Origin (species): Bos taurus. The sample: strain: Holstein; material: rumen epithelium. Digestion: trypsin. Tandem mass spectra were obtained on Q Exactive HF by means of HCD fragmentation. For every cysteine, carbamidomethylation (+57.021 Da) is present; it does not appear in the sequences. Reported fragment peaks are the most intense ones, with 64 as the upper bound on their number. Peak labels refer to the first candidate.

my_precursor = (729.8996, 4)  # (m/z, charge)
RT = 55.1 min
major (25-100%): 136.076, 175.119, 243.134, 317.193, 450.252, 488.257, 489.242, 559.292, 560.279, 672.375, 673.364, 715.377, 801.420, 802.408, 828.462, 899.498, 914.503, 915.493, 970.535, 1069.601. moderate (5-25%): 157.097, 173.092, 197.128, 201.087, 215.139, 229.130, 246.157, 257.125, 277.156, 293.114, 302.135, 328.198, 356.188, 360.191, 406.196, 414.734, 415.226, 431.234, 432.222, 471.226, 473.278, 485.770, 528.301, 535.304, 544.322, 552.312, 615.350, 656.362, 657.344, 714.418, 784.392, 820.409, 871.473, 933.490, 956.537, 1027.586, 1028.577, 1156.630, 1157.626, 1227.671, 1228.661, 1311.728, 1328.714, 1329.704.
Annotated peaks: y1 at 175.119, y2 at 246.157, y3 at 317.193, y4 at 432.222, y5 at 489.242, y6 at 560.279, y7 at 673.364, y8 at 802.408, y9 at 915.493, y10 at 1028.577, y11 at 1157.626, y12 at 1228.661, y13 at 1329.704, b2 at 157.097, b5 at 356.188, b7 at 552.312, b8 at 715.377, b9 at 828.462, b10 at 899.498, b11 at 970.535, b12 at 1069.601, b14 at 1311.728, y2-NH3 at 229.130, y8-H2O at 784.392, a5 at 328.198, internal TA at 173.092, internal PV at 197.128, internal AE at 201.087, internal LT at 215.139, internal LE at 243.134, internal GAGA at 257.125, internal YL at 277.156, internal EY at 293.114, internal TAE at 302.135, internal PVY at 360.191, internal LEY at 406.196, internal PVYL at 473.278, internal PVYLAA at 615.350, immonium Y at 136.076
Candidate peptides:
- VGAGAPVYLAAVLEYLTAEILELAGN(deam)AAR [0.90]
Modifications: deamidation on N26; Molecular formula: C133H214N32O41; Mass error: +1.7 ppm; Share of listed intensity explained: 65%